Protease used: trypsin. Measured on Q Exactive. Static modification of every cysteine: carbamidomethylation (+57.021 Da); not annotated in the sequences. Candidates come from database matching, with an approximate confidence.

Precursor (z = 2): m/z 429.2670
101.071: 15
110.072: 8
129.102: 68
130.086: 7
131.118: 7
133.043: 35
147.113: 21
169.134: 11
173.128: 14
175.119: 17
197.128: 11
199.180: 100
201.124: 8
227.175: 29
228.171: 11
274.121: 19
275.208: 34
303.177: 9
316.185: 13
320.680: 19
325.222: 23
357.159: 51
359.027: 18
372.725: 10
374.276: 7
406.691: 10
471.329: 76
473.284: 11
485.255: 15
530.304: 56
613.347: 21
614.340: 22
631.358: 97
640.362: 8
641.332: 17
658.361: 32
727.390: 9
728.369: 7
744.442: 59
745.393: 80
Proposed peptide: ILCPVKK
Confidence: 99%
Modified residues: only the fixed ones
Theoretical neutral mass: 856.5204 Da
Measured neutral mass: 856.519 Da
Order not shown by the fragments: none
Explained peaks: 147.113 is y1+; 275.208 is y2+; 374.276 is y3+; 471.329 is y4+; 631.358 is y5+; 316.185 is y5++; 744.442 is y6+; 372.725 is y6++; 227.175 is b2+; 129.102 is y1-H2O+; 130.086 is y1-NH3+; 199.180 is a2+; 169.134 is int(PV-CO); 197.128 is int(PV); 228.171 is int(VK); 274.121 is int(LC); 325.222 is int(PVK); 357.159 is int(CPV); 485.255 is int(CPVK); 133.043 is imm(C(cam))